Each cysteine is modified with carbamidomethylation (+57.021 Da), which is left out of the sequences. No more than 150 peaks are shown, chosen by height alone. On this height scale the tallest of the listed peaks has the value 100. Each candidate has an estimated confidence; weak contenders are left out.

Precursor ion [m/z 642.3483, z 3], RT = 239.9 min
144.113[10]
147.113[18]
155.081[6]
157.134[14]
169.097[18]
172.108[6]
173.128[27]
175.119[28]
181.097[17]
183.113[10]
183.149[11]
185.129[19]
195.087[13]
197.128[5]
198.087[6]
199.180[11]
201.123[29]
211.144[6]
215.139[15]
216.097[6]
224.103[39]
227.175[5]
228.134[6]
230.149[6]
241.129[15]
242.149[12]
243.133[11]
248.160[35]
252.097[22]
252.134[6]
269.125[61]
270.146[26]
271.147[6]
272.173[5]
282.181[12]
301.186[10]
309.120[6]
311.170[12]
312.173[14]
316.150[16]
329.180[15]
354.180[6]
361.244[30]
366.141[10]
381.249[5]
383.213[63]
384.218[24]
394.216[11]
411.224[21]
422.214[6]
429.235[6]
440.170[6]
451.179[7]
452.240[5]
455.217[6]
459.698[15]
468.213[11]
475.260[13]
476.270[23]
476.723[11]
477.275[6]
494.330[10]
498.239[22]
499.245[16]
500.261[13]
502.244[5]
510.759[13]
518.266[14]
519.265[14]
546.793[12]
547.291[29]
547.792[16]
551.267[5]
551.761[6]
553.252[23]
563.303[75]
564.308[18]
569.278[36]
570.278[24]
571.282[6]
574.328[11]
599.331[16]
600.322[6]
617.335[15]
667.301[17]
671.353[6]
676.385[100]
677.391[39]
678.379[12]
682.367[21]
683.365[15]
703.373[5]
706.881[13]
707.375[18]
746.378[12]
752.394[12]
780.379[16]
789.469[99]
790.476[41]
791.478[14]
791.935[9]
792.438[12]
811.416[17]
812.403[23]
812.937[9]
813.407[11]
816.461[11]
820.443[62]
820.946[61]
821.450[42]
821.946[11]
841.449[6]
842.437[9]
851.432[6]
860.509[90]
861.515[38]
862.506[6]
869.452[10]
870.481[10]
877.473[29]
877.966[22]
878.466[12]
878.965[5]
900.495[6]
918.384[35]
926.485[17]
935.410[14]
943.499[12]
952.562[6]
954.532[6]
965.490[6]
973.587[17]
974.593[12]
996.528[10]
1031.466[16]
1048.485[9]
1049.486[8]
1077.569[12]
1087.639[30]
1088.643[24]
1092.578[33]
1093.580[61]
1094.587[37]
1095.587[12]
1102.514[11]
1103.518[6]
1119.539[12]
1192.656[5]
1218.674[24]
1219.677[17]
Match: [Carbamyl]-KNGGLGHMNIALLSDLTK
Estimated confidence: firm, 99%
Chemical formula: C82H141N25O26S; Precursor error: +1.6 ppm; Share of listed intensity explained: 43%; Bonds covered: 15 of 17; Taxon: Homo sapiens; Measured neutral mass: 1924.023 Da; Residues whose order the peaks leave open: G4-L5, G6-H7
Interpreted peaks: 676.385 is y6, 789.469 is y7, 860.509 is y8, 563.303 is y5, 820.443 is y16++, 269.125 is b2-NH3, 820.946 is y16++ isotope, 821.450 is y16++ 2nd isotope, 790.476 is y7 isotope, 677.391 is y6 isotope, 861.515 is y8 isotope, 248.160 is y2, 361.244 is y3, 1087.639 is y10, 877.473 is y17++, 1088.643 is y10 isotope, 1218.674 is y11, 476.270 is y4, 564.308 is y5 isotope, 147.113 is y1, 1219.677 is y11 isotope, 973.587 is y9, 316.150 is int LSD, 791.478 is y7 2nd isotope, 935.410 is b9-NH3, 706.881 is y13++, 792.438 is y15++ isotope, 974.593 is y9 isotope, 1119.539 is b11-NH3, 468.213 is b9-NH3++, 476.723 is b9++, 821.946 is y16++ 3rd isotope, 144.113 is a1, 791.935 is y15++, 429.235 is int LLSD, 230.149 is y2-H2O, 477.275 is y4 isotope, 440.170 is int GHMN, 354.180 is b7++, 172.108 is b1, 228.134 is int GGL

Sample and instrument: Sample from Homo sapiens. The sample: strain: LoVo. Proteins were cut into peptides with trypsin. How were the ions fragmented? By HCD.